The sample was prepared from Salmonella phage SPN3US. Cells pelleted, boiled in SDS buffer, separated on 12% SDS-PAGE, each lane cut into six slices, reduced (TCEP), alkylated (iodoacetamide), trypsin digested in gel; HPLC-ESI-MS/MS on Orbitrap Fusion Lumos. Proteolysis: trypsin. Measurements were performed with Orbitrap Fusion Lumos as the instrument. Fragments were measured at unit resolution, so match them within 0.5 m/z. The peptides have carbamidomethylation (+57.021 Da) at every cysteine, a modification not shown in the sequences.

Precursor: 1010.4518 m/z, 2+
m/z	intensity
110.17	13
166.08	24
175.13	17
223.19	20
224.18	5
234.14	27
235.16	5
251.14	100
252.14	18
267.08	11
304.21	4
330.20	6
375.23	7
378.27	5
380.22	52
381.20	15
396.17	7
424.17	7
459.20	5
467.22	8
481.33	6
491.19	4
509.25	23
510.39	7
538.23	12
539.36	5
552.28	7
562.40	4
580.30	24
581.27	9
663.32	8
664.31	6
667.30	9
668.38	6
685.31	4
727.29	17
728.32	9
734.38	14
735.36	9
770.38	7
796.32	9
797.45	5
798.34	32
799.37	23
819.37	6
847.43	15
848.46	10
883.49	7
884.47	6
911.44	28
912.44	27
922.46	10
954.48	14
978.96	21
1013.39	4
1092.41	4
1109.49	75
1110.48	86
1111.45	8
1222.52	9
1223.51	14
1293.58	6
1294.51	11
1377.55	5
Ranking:
- LHEEAM(ox)ALPSEEEYAER: 0.99
Formula: C85H130N22O33S | Precursor mass error: -0.0 ppm | Share of listed intensity explained: 59% | Bonds covered: 13 of 16 | Precursor neutral mass: 2018.889 Da
Assignments:
110.17	13	imm. H
166.08	24	unassigned
175.13	17	y1
223.19	20	a2
224.18	5	unassigned
234.14	27	b2-NH3
235.16	5	unassigned
251.14	100	b2
252.14	18	unassigned
267.08	11	unassigned
304.21	4	y2
330.20	6	unassigned
375.23	7	y3
378.27	5	unassigned
380.22	52	b3
381.20	15	b3+i
396.17	7	unassigned
424.17	7	unassigned
459.20	5	unassigned
467.22	8	unassigned
481.33	6	a4
491.19	4	b4-H2O
509.25	23	b4
510.39	7	b4+i
538.23	12	y4
539.36	5	y4+i
552.28	7	a5
562.40	4	b5-H2O
580.30	24	b5
581.27	9	b5+i
663.32	8	unassigned
664.31	6	unassigned
667.30	9	y5
668.38	6	unassigned
685.31	4	unassigned
727.29	17	b6
728.32	9	b6+i
734.38	14	unassigned
735.36	9	unassigned
770.38	7	a7
796.32	9	y6
797.45	5	y6+i
798.34	32	b7
799.37	23	unassigned
819.37	6	unassigned
847.43	15	unassigned
848.46	10	unassigned
883.49	7	a8
884.47	6	unassigned
911.44	28	b8
912.44	27	unassigned
922.46	10	unassigned
954.48	14	unassigned
978.96	21	unassigned
1013.39	4	unassigned
1092.41	4	y9-NH3
1109.49	75	y9
1110.48	86	unassigned
1111.45	8	unassigned
1222.52	9	y10
1223.51	14	unassigned
1293.58	6	y11
1294.51	11	unassigned
1377.55	5	unassigned